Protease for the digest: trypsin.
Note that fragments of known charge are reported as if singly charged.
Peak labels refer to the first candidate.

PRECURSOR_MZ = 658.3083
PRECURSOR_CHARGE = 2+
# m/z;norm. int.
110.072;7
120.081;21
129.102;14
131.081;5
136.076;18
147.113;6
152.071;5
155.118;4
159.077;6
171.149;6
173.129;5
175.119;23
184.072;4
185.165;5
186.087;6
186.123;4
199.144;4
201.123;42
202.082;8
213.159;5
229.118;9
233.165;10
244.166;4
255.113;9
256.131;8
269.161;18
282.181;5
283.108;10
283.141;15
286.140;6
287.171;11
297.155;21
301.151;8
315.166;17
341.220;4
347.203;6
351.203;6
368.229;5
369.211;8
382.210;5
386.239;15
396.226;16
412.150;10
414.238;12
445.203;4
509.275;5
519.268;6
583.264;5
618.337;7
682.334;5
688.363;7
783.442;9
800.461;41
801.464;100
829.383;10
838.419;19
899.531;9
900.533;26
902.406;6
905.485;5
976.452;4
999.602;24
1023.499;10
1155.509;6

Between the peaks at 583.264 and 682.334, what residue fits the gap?
Gap 99.070: valine (V), residue mass 99.068.

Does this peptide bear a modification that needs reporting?
Yes, report oxidation on M10.

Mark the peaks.
175.119 y1; 583.264 y4; 682.334 y5; 229.118 b2; 286.140 b3; 519.268 y4-CH4SO; 618.337 y5-CH4SO; 838.419 y7-CH4SO; 1023.499 y9-CH4SO; 829.383 b8-H2O; 976.452 b9-H2O; 201.123 a2; 120.081 imm. F; 136.076 imm. Y

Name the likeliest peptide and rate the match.
#1 DIGQGYVNFM(ox)R 99%

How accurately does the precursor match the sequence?
The error is -0.5 ppm relative to the theoretical m/z of 658.3086.

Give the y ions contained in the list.
y1, y4 and y5.